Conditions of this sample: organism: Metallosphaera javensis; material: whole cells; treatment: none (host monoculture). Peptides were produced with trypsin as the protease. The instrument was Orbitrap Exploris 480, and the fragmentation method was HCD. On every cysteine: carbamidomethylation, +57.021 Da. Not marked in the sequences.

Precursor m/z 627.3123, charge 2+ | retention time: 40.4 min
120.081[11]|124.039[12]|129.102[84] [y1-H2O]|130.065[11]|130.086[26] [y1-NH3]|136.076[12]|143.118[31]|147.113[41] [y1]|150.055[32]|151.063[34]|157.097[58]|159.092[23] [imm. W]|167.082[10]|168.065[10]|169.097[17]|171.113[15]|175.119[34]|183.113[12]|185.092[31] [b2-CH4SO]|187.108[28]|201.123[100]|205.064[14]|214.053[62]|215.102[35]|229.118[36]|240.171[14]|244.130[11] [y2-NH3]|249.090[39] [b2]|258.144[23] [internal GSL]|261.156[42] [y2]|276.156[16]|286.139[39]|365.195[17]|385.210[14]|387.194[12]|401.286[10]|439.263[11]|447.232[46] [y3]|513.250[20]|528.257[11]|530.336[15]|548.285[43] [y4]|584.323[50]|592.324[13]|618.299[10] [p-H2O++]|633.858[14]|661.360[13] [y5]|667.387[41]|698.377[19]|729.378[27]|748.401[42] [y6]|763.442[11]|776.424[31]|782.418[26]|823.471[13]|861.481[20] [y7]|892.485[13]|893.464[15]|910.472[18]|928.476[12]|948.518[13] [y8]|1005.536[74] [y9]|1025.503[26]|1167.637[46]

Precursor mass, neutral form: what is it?
Take the m/z, subtract 1.00728, multiply what remains by 2, and you get 1252.610 Da.

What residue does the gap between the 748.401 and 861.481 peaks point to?
The difference is 113.080, which corresponds to leucine or isoleucine (L/I), residue mass 113.084.

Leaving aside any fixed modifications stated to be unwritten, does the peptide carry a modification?
Yes, list oxidation on M2.

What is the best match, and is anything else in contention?
TM(+15.99)GSLSITWNK [99%]